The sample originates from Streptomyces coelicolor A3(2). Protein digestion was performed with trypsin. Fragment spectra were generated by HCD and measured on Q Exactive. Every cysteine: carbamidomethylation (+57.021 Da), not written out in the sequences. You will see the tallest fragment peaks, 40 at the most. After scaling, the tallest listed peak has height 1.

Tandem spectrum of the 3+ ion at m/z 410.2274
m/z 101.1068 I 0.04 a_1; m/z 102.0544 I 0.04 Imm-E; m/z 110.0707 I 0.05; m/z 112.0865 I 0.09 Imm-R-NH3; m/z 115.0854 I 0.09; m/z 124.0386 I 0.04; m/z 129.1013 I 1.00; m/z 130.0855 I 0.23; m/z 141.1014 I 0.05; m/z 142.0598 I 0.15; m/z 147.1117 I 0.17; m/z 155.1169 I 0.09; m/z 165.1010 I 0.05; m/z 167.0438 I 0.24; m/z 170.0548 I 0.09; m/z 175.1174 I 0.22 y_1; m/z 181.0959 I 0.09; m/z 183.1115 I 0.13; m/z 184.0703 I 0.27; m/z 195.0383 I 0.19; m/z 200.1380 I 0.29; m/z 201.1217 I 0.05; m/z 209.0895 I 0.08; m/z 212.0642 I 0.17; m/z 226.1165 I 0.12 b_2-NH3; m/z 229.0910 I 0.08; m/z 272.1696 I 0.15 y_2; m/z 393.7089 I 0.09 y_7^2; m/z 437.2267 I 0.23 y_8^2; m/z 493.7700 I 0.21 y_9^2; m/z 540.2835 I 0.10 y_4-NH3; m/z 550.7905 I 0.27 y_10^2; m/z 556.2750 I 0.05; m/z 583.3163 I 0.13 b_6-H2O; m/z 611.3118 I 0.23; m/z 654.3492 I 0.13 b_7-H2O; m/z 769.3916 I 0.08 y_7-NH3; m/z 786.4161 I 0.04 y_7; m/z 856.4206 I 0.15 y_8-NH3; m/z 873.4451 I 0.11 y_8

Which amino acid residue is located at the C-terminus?
Arginine, i.e. R.

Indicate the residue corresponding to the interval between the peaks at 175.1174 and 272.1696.
The gap equals 97.0522 and corresponds to proline (P), which has a residue mass of 97.0528.

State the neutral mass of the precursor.
M = (m/z − 1.00728) × 3 = 1227.660 Da.

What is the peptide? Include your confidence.
1. KNLSGTAERPR 99%

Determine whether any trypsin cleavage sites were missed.
Number missed: 1, directly after K1.

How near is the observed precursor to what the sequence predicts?
Against the calculated m/z of 410.2301, the error is -6.5 ppm.